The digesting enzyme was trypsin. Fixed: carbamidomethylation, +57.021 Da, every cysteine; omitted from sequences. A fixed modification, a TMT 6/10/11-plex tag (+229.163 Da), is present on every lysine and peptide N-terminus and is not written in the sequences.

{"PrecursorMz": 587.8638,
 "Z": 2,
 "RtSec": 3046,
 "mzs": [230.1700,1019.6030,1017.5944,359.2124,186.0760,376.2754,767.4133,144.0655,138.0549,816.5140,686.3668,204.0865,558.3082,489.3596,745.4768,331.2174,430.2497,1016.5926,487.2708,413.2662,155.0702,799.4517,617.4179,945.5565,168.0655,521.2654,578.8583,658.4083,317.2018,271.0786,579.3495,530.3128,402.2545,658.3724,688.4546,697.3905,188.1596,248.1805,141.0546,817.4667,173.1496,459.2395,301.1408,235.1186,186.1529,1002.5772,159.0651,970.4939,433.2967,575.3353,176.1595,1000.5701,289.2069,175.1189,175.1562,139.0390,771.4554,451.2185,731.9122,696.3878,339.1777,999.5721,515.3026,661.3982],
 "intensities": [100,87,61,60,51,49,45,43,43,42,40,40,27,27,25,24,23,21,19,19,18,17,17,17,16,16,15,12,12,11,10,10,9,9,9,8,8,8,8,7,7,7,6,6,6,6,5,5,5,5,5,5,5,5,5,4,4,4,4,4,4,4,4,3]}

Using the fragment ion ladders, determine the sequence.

For precursor m/z 587.8638 and charge 2+: neutral mass 1173.713 Da.

For the y series, read from the C-terminus and start from water plus a proton (19.018):
y1 376.2754: +357.2576 = K(+229.16)
y2 489.3596: +113.0842 = L/I
y3 617.4179: +128.0583 = Q
y4 688.4546: +71.0367 = A
y5 745.4768: +57.0222 = G
y6 816.5140: +71.0372 = A
From the last y ion to the intact peptide (MH+): 358.21 = E with the terminal +229.16

With a proton (1.007) as the starting point, the b ladder from the N-terminus reads:
b1 359.2124: +358.2051 = E with the terminal +229.16
b2 430.2497: +71.0373 = A
b3 487.2708: +57.0211 = G
b4 558.3082: +71.0374 = A
b5 686.3668: +128.0586 = Q
b6 799.4517: +113.0849 = L/I
Whole peptide (MH+, less water) minus the last b ion: 357.26 = K(+229.16)

The match is the peptide EAGAQLK. Its calculated mass is 1173.712 Da. Note that the steps do not separate L from I.

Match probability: 99%
Interpreted peaks: y1 at 376.28, y2 at 489.36, y3 at 617.42, y4 at 688.45, y5 at 745.48, y6 at 816.51, b1 at 359.21, b2 at 430.25, b3 at 487.27, b4 at 558.31, b5 at 686.37, b6 at 799.45, a1 at 331.22, a2 at 402.25, a4 at 530.31, a5 at 658.37, a6 at 771.46, precursor-H2O(2+) at 578.86, precursor-NH3(2+) at 579.35, tag ion at 230.17